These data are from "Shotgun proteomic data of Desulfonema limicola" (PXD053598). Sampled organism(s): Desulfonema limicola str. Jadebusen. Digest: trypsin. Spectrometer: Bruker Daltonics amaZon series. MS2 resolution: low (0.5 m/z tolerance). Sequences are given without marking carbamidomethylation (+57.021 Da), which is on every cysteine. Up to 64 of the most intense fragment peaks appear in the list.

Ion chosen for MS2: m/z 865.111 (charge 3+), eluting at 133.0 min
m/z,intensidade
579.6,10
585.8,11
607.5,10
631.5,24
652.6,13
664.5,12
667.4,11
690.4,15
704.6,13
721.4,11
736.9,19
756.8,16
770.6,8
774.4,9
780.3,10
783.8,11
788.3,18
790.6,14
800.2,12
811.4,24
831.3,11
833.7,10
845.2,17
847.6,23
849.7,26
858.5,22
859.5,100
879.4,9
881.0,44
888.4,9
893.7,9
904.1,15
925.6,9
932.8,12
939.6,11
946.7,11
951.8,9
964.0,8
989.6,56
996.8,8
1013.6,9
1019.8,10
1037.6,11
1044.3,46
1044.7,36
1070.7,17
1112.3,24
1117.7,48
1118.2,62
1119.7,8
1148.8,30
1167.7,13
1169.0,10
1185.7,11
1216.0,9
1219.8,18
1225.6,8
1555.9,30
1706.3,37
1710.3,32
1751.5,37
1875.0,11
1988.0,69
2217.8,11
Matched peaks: 704.6 y6, 1148.8 y10, 631.5 y11^2+ +L, 881.0 y17^2+, 1988.0 y19 +NI, 1044.3 y20^2+ +V, 1117.7 y21^2+ +F, 1216.0 y23^2+ +PV, 833.7 b7, 1219.8 b12, 831.3 b16^2+, 888.4 b17^2+ +D, 1070.7 b20^2+ +NHL, 859.5 precursor-H2O^3+
Plausible peptides:
- YPVFVNINASGGILNTDNHLSGYK (prob. 0.99)
Matched intensity: 35%; Cleavages seen: 12 of 23; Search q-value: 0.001; Protein: PilC beta-propeller domain-containing protein (dnl_55950, A0A975BDJ5); Protein positions: 193-216; Measured neutral mass: 2592.311 Da; Stretches of unproven order: P2-V3, N6-I7, N8-G12, N15-T16, H19-L20, S21-K24